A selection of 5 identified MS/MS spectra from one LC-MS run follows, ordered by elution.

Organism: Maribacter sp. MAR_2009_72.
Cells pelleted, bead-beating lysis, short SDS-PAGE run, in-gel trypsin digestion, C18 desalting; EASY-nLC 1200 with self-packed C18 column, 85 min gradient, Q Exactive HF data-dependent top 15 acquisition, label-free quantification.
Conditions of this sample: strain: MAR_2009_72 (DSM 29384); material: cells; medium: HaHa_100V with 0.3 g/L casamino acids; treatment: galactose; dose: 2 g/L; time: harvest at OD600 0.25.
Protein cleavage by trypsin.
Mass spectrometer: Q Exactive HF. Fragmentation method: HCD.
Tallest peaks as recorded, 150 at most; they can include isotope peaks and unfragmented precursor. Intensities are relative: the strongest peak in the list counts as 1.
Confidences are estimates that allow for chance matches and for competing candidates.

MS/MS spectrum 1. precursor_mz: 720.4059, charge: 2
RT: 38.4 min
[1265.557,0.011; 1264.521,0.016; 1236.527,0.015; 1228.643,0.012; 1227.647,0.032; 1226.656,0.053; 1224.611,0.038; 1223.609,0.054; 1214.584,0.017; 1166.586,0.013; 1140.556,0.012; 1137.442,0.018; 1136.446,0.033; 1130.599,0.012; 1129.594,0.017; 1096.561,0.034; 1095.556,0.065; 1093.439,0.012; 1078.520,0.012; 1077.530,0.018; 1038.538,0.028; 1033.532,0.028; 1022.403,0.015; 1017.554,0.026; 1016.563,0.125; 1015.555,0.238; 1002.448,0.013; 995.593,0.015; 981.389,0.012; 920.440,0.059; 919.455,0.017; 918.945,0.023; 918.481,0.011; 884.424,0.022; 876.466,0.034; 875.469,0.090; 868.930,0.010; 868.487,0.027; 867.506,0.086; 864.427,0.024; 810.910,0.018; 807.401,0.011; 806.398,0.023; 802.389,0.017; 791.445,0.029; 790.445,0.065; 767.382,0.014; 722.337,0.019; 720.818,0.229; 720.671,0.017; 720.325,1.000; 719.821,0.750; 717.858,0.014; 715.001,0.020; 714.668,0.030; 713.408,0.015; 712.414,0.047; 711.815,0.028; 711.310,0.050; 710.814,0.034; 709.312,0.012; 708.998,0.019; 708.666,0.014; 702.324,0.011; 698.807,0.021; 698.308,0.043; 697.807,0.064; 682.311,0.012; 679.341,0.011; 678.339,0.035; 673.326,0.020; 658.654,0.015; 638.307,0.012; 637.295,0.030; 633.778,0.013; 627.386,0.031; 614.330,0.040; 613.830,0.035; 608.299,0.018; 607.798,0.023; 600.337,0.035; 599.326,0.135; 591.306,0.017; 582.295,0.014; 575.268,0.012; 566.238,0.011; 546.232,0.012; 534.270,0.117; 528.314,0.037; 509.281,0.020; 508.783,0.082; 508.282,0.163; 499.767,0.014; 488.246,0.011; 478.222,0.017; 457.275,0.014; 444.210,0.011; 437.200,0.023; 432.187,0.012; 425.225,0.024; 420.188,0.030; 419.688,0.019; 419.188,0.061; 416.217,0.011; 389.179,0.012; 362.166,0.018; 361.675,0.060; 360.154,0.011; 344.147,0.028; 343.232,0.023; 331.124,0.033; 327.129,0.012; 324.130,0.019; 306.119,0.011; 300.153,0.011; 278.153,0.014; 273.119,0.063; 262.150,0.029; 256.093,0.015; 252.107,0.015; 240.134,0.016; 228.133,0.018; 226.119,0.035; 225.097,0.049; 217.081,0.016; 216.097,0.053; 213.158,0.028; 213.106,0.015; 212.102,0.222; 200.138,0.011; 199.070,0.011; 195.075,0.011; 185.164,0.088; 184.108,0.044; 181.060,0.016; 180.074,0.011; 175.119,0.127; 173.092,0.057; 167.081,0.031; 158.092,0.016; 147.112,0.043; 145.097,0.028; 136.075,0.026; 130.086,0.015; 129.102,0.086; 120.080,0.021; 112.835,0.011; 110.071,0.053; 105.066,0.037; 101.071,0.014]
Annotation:
101.071,immonium Q
129.102,y1-H2O
130.086,y1-NH3
136.075,immonium Y
147.112,y1
185.164,a2
213.158,b2
343.232,y3
389.179,int PQY
457.275,y4
488.246,int PQYV
499.767,y9-NH3²⁺
508.282,y9²⁺
508.783,y9²⁺ iso1
509.281,y9²⁺ iso2
528.314,y5
613.830,y11²⁺
614.330,y11²⁺ iso1
627.386,y6
673.326,int PQYVAN
790.445,y7
791.445,y7 iso1
1015.555,y9
1016.563,y9 iso1
1129.594,y10
1130.599,y10 iso1
1226.656,y11
Peptide: IVPNPQYVANPVK selected as M+1
Match confidence: firm
Next best: none

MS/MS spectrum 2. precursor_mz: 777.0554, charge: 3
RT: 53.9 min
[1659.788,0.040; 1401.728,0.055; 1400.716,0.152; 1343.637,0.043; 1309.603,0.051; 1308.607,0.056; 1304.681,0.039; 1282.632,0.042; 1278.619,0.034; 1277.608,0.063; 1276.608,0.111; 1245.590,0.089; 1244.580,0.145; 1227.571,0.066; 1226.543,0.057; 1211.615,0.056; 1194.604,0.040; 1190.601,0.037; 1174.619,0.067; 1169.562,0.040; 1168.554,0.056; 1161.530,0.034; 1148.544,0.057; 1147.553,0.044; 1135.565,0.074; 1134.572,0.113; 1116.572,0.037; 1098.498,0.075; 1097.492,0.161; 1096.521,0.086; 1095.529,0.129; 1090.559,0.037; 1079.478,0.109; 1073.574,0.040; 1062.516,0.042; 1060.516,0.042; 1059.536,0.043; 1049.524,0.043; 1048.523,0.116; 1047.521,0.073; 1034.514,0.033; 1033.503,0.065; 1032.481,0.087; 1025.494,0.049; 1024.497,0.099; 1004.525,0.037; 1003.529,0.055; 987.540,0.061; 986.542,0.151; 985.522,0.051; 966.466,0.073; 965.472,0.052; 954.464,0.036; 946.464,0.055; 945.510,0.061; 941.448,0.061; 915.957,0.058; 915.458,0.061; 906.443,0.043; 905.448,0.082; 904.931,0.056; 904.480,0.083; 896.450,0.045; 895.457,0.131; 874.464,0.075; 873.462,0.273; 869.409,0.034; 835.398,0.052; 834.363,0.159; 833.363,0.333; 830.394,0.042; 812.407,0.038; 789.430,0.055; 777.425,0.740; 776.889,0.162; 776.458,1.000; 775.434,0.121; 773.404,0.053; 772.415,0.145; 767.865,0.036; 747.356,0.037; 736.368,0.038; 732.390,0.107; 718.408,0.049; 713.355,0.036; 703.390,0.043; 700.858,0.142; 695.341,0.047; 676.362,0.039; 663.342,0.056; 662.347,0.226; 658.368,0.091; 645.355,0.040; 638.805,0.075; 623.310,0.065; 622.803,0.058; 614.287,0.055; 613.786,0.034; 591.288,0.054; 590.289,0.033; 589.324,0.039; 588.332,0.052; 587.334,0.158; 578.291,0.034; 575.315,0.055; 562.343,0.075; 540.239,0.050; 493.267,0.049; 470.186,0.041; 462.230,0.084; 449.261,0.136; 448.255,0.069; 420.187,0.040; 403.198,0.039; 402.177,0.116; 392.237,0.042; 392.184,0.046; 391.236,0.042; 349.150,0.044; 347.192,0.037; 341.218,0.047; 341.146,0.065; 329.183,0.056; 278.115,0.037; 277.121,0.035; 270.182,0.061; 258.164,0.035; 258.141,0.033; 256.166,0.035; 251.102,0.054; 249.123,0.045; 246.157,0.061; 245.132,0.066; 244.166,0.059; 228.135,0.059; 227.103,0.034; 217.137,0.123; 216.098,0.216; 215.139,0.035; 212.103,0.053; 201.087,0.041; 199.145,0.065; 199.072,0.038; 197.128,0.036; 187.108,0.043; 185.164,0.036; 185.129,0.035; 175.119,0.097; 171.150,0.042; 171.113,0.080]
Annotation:
175.119,y1
540.239,b11-H2O²⁺
587.334,y5
588.332,y5 iso1
613.786,b12-H2O²⁺
658.368,y6
772.415,y7
873.462,y8
874.464,y8 iso1
986.542,y9
987.540,y9 iso1
1079.478,b11-H2O
1097.492,b11
1098.498,b11 iso1
1226.543,b12-H2O
1343.637,b13
Peptide: TAQTVHDEGGTFVLTNAPIAMR
Match confidence: good
Next best: none

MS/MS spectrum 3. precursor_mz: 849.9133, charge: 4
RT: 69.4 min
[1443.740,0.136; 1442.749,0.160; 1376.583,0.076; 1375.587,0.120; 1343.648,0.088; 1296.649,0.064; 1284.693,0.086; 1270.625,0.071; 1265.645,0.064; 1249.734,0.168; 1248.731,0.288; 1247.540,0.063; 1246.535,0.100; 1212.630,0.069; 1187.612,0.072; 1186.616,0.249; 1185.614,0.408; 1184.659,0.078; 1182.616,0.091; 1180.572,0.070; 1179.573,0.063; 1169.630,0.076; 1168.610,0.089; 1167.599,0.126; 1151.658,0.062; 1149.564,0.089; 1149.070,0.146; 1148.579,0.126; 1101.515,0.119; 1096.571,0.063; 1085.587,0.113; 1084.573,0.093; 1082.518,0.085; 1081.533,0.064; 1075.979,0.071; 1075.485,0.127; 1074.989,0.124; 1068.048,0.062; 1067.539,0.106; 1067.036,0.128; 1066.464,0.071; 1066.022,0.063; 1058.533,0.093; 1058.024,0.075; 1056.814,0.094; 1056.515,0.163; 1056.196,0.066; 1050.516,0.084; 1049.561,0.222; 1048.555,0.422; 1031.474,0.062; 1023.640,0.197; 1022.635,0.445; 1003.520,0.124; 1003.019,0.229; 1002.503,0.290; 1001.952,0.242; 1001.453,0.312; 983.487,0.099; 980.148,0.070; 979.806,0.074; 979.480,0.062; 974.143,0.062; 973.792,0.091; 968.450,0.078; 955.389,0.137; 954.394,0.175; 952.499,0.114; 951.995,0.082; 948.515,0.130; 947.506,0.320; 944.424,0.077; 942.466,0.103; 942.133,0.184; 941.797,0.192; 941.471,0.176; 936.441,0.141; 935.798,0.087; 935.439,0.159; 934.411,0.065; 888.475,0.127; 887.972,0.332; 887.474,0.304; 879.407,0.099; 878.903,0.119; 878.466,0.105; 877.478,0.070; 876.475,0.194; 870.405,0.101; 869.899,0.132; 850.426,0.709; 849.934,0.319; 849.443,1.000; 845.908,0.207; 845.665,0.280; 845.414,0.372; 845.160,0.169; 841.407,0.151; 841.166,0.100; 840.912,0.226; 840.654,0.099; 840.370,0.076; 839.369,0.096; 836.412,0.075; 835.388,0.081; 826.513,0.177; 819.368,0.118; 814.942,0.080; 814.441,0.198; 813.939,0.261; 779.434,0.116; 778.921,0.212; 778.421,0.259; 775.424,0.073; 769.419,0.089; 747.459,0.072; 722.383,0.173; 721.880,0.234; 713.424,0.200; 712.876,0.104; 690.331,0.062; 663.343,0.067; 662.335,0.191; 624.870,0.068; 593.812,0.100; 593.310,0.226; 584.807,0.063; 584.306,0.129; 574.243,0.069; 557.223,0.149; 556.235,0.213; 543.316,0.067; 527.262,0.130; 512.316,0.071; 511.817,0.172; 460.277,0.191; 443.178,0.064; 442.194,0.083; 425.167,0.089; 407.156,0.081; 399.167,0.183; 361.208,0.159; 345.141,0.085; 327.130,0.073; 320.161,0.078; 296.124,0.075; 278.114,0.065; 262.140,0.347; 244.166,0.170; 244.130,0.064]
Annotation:
244.130,y2-H2O
262.140,y2
327.130,int TEN-H2O
345.141,int TEN
361.208,y3
399.167,int PWD
442.194,b4-H2O
443.178,b4-NH3
460.277,y4
527.262,int PWDK
556.235,b5-H2O
557.223,b5-NH3
574.243,b5
584.306,y11-H2O²⁺
584.807,y11-H2O²⁺ iso1
593.310,y11²⁺
593.812,y11²⁺ iso1
662.335,y6
663.343,y6 iso1
712.876,y14-H2O²⁺
721.880,y14²⁺
722.383,y14²⁺ iso1
769.419,y15-H2O²⁺
775.424,y7
778.421,y15²⁺
778.921,y15²⁺ iso1
813.939,y16²⁺
814.441,y16²⁺ iso1
814.942,y16²⁺ iso2
819.368,int PWDKYE
839.369,b7-H2O
840.370,b7-H2O iso1
845.160,precursor-H2O⁴⁺
845.414,precursor-NH3⁴⁺
845.665,precursor-NH3⁴⁺ iso1
876.475,y8
877.478,y8 iso1
878.466,y17-H2O²⁺
887.474,y17²⁺
887.972,y17²⁺ iso1
888.475,y17²⁺ iso2
941.471,y25³⁺
941.797,y25³⁺ iso1
942.133,y25³⁺ iso2
942.466,y25³⁺ iso3
947.506,y9
948.515,y9 iso1
951.995,y18²⁺
952.499,y18²⁺ iso1
954.394,b8-H2O
968.450,b16-H2O²⁺
979.480,y26³⁺
979.806,y26³⁺ iso1
980.148,y26³⁺ iso2
1048.555,y10
1049.561,y10 iso1
1058.024,y20-H2O²⁺
1058.533,y20-H2O²⁺ iso1
1067.036,y20²⁺
1067.539,y20²⁺ iso1
1068.048,y20²⁺ iso2
1148.579,y21²⁺
1167.599,y11-H2O
1168.610,y11-H2O iso1
1185.614,y11
1186.616,y11 iso1
1187.612,y11 iso2
1212.630,y22²⁺
1246.535,b10-NH3
1247.540,b10-NH3 iso1
1284.693,y12
1375.587,b11-NH3
1376.583,b11-NH3 iso1
1442.749,y14
1443.740,y14 iso1
Peptide: QTTENPWDKYETEFALGTVHTATISDVVDK selected as M+1
Match confidence: firm
Next best: none

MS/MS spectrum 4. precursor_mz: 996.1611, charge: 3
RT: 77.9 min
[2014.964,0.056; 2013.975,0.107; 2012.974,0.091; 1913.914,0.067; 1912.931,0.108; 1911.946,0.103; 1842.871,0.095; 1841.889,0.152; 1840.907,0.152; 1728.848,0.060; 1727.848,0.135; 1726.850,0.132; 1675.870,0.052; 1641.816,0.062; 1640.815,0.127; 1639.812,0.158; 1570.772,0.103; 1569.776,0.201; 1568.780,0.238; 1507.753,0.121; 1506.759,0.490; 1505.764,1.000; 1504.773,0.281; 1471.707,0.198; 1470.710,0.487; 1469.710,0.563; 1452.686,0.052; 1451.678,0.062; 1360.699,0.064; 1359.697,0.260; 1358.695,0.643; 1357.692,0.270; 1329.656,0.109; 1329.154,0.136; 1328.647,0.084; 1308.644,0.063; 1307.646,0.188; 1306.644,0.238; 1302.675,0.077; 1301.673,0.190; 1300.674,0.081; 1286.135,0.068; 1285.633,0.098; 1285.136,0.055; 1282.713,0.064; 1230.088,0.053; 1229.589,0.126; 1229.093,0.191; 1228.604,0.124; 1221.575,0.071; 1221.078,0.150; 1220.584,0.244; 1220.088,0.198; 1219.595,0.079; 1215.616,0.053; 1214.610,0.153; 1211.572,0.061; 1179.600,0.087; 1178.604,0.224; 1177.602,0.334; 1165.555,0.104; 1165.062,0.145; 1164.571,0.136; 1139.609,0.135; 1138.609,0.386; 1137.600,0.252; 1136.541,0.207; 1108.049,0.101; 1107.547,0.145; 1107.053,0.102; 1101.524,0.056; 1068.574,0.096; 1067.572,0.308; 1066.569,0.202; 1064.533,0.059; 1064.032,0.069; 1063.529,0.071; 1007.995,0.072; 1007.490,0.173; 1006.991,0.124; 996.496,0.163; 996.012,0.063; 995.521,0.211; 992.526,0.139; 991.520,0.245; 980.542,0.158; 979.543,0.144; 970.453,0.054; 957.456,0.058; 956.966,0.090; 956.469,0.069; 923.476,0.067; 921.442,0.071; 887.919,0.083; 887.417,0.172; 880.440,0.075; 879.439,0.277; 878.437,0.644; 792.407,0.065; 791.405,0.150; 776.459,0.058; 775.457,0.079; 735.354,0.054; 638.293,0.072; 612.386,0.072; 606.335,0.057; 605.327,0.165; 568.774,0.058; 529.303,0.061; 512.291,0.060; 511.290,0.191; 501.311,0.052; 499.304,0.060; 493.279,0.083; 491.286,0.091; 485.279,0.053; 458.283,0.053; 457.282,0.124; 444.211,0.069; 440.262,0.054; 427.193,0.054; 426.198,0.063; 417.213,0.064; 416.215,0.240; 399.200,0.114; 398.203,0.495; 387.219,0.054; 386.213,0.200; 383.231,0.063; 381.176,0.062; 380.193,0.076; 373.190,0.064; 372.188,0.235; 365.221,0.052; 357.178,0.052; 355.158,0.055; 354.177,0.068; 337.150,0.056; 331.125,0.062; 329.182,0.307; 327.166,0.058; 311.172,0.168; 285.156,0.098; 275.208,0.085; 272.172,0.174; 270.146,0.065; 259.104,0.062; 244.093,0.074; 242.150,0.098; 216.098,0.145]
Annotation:
216.098,int QS
242.150,int LQ
244.093,int QD
275.208,y2
311.172,b3-H2O
329.182,b3
331.125,int QDS
357.178,int IQD
372.188,int NSAV
373.190,int NSAV iso1
398.203,b4-H2O
416.215,b4
444.211,int SIQD
491.286,y4
511.290,b5-H2O
512.291,b5-H2O iso1
529.303,b5
605.327,y5
606.335,y5 iso1
735.354,y11²⁺
791.405,y6
792.407,y6 iso1
878.437,y7
879.439,y7 iso1
880.440,y7 iso2
956.469,y16²⁺
956.966,y16²⁺ iso1
991.520,y8
992.526,y8 iso1
1006.991,y17²⁺
1007.490,y17²⁺ iso1
1007.995,y17²⁺ iso2
1063.529,y18²⁺
1064.032,y18²⁺ iso1
1064.533,y18²⁺ iso2
1107.053,y19²⁺
1107.547,y19²⁺ iso1
1108.049,y19²⁺ iso2
1164.571,y20²⁺
1177.602,y9
1178.604,y9 iso1
1179.600,y9 iso2
1219.595,y21-H2O²⁺
1220.088,y21-NH3²⁺
1220.584,y21-NH3²⁺ iso1
1221.078,y21-NH3²⁺ iso2
1221.575,y21-NH3²⁺ iso3
1228.604,y21²⁺
1285.136,y22²⁺
1285.633,y22²⁺ iso1
1286.135,y22²⁺ iso2
1306.644,y10
1307.646,y10 iso1
1308.644,y10 iso2
1328.647,y23²⁺
1329.154,y23²⁺ iso1
1329.656,y23²⁺ iso2
1469.710,y11
1470.710,y11 iso1
1471.707,y11 iso2
1568.780,y12
1569.776,y12 iso1
1570.772,y12 iso2
1639.812,y13
1640.815,y13 iso1
1641.816,y13 iso2
1726.850,y14
1727.848,y14 iso1
1728.848,y14 iso2
1840.907,y15
1911.946,y16
2012.974,y17
2013.975,y17 iso1
2014.964,y17 iso2
Peptide: SLQSIQDSLTANSAVYEWISWNSEKK selected as M+2
Match confidence: firm
Next best: none

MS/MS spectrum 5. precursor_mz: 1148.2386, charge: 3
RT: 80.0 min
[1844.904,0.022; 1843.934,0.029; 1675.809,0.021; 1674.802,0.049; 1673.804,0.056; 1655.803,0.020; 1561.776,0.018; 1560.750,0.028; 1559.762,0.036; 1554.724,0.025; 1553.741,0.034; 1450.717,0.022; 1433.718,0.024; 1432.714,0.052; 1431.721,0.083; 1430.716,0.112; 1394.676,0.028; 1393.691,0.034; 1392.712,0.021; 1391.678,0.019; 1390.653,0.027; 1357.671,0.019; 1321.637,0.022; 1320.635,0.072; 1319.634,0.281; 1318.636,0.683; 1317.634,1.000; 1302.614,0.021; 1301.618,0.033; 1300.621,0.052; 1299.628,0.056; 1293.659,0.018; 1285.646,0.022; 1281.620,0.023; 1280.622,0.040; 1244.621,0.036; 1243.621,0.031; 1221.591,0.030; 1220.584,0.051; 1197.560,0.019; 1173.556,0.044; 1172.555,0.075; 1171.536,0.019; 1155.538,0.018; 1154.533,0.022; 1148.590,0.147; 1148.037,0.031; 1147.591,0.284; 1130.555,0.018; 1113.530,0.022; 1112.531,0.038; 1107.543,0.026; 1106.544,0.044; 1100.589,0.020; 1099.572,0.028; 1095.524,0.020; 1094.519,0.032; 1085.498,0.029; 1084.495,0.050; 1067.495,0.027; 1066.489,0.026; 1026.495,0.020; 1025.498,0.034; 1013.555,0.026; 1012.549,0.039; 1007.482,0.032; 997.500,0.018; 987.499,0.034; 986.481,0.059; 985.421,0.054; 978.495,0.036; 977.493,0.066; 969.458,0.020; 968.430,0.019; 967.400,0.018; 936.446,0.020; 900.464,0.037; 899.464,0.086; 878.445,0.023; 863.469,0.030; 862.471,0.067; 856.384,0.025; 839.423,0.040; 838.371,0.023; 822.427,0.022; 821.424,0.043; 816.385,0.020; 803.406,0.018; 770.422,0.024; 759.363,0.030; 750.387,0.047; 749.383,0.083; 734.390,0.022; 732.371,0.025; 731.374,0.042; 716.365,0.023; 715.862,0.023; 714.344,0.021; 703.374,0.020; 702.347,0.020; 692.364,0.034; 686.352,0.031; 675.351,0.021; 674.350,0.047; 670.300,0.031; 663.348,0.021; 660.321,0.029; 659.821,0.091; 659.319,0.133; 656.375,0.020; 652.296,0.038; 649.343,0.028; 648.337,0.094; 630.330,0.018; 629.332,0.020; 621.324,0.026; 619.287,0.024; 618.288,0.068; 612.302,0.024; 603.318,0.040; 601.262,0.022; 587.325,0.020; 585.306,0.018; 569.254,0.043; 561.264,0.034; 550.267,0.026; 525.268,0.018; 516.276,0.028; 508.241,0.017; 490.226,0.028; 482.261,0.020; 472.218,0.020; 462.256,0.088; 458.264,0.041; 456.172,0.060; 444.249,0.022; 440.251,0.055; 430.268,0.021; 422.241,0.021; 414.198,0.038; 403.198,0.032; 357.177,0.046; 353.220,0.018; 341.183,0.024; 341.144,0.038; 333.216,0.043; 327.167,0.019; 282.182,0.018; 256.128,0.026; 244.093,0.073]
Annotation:
244.093,int NE
256.128,int SPA
282.182,int PAL
333.216,y3
341.144,int PNE
341.183,b4-H2O
357.177,int LNE
414.198,int GLNE
430.268,a5
440.251,b5-H2O
444.249,y4-H2O
456.172,int PNED
458.264,b5
462.256,y4
569.254,int PNEDL
603.318,b6-H2O
621.324,b6
648.337,y5
649.343,y5 iso1
659.319,y11²⁺
659.821,y11²⁺ iso1
660.321,y11²⁺ iso2
674.350,b7-H2O
675.351,b7-H2O iso1
692.364,b7
715.862,y12²⁺
716.365,y12²⁺ iso1
731.374,y6-H2O
732.371,y6-H2O iso1
749.383,y6
750.387,y6 iso1
821.424,b8-H2O
822.427,b8-H2O iso1
839.423,b8
862.471,y7
863.469,y7 iso1
878.445,b9-H2O
977.493,y8
978.495,y8 iso1
997.500,a10
1007.482,b10-H2O
1025.498,b10
1026.495,b10 iso1
1094.519,b11-H2O
1095.524,b11-H2O iso1
1106.544,y9
1107.543,y9 iso1
1112.531,b11
1113.530,b11 iso1
1220.584,y10
1221.591,y10 iso1
1280.622,b13
1281.620,b13 iso1
1299.628,y11-H2O
1300.621,y11-H2O iso1
1301.618,y11-H2O iso2
1302.614,y11-H2O iso3
1317.634,y11
1318.636,y11 iso1
1319.634,y11 iso2
1320.635,y11 iso3
1393.691,b14
1430.716,y12
1431.721,y12 iso1
1432.714,y12 iso2
1433.718,y12 iso3
1450.717,b15
1559.762,y13
1655.803,y14-H2O
1673.804,y14
1674.802,y14 iso1
1675.809,y14 iso2
1843.934,y16
Peptide: LASSVYAFGESPALGFGLNEIPNEDLTWEVSK selected as M+2
Match confidence: firm
Next best: none